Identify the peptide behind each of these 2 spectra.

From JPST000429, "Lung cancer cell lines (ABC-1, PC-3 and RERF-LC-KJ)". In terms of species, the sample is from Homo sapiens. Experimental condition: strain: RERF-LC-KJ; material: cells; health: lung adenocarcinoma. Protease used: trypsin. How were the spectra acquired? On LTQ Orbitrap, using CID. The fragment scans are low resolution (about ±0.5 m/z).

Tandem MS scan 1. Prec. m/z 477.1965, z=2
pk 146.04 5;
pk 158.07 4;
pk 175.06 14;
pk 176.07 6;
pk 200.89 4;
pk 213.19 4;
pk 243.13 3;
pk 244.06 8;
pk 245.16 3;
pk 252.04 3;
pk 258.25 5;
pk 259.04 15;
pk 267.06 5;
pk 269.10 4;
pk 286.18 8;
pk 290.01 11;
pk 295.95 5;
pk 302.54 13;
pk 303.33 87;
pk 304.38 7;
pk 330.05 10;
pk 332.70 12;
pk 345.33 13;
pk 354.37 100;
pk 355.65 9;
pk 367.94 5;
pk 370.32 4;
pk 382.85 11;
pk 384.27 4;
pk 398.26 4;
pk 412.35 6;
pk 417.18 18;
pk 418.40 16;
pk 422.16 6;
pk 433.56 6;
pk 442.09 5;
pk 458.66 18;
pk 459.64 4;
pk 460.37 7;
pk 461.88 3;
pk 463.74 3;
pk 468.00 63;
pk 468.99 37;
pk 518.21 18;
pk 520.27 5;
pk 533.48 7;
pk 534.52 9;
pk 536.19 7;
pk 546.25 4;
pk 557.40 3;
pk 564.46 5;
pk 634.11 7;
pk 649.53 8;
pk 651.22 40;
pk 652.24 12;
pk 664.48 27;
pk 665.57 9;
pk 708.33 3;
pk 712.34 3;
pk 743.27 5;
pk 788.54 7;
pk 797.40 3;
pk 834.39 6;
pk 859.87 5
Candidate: C[+71.0371]DMDDKR, very likely, 90%
Matched peaks:
mz,ion
303.33,y2
468.00,parent-H2O++
651.22,b5
664.48,y5
518.21,b4-H2O
175.06,y1
652.24,b5 13C
332.70,y5++
290.01,b2
665.57,y5 13C
286.18,y2-NH3
536.19,b4
158.07,y1-NH3

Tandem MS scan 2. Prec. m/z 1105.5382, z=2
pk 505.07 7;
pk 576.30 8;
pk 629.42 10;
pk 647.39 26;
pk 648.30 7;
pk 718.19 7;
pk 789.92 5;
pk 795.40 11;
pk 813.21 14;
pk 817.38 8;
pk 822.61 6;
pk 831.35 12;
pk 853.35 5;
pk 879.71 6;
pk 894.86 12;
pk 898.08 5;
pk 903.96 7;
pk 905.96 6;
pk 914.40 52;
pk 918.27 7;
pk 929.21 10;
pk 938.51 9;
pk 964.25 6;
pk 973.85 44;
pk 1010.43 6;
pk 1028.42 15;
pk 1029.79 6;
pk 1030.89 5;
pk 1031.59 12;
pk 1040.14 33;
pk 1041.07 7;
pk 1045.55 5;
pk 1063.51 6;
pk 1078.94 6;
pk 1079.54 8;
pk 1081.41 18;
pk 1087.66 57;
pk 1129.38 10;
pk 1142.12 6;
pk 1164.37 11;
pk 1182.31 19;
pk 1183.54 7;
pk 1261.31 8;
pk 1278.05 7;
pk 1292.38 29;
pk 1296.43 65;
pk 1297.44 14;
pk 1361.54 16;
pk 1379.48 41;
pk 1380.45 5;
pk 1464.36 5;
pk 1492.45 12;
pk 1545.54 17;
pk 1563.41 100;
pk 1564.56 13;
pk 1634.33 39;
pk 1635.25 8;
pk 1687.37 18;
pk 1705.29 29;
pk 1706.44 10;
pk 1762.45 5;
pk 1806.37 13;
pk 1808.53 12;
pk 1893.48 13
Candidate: VSAGNGGSSLSYTNPAVAATSANL via the M+1 peak, very likely, 90%
Matched peaks:
mz,ion
914.40,y10
1379.48,y14
1292.38,y13
647.39,y7
1545.54,b17-NH3
1361.54,y14-H2O
1028.42,y11
813.21,b10-NH3
1492.45,y15
1164.37,b13-NH3
1129.38,y12
817.38,y9
576.30,y6
505.07,y5
648.30,y7 13C
1010.43,y11-H2O
1063.51,b12-NH3
1380.45,y14 13C